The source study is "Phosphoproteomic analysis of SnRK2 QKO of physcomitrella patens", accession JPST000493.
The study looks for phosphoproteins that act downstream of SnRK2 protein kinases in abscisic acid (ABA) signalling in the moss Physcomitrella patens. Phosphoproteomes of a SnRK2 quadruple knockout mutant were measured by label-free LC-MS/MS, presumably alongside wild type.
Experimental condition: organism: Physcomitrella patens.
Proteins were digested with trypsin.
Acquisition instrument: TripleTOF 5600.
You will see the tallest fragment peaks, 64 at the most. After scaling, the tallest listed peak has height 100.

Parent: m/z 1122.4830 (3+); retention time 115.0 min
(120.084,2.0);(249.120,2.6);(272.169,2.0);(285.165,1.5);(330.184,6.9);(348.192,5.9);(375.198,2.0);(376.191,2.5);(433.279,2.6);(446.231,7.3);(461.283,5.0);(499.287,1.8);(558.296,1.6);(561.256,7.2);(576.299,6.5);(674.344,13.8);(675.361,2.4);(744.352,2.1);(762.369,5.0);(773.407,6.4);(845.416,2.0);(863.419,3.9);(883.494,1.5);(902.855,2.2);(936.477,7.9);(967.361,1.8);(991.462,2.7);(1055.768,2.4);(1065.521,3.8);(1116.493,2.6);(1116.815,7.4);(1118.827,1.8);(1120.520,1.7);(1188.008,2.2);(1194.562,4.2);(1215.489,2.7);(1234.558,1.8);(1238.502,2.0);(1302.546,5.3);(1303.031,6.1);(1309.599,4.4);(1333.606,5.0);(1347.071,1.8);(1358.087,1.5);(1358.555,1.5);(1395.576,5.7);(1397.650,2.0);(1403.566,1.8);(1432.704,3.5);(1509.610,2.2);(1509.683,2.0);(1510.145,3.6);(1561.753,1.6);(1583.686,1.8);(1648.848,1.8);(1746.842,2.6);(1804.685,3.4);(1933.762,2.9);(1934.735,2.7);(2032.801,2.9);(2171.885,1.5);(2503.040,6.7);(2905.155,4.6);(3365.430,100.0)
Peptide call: VTFLDGETGAENVVEC[+305.0682]SDEEYVLDAAER (confidence 85%)
Mods: glutathionylation on C16; Calculated monoisotopic mass: 3364.4235 Da; Precursor error: +1.1 ppm; Matched intensity: 84%; Backbone bonds with an ion: 20 of 27; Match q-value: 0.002; Measured neutral mass: 3364.427 Da
Assignments:
mz,ion
120.08,immonium F
330.18,b3-H2O
348.19,b3
375.20,y3
433.28,a4
446.23,y4
461.28,b4
558.30,b5-H2O
561.26,y5
576.30,b5
674.34,y6
744.35,b7-H2O
762.37,b7
773.41,y7
845.42,b8-H2O
863.42,b8
902.86,y13 2+
936.48,y8
967.36,y14 2+
991.46,b10
1065.52,y9
1116.49,precursor-H2O 3+
1116.82,precursor-NH3 3+
1120.52,b11
1188.01,y18 2+
1194.56,y10
1234.56,b12
1302.55,y21 2+
1309.60,y11
1333.61,b13
1358.56,y22-NH3 2+
1395.58,y23 2+
1432.70,b14
1509.61,y25 2+
1561.75,b15
1804.69,y13
1933.76,y14
2032.80,y15
2171.89,b18
2503.04,y20
2905.16,y24
3365.43,precursor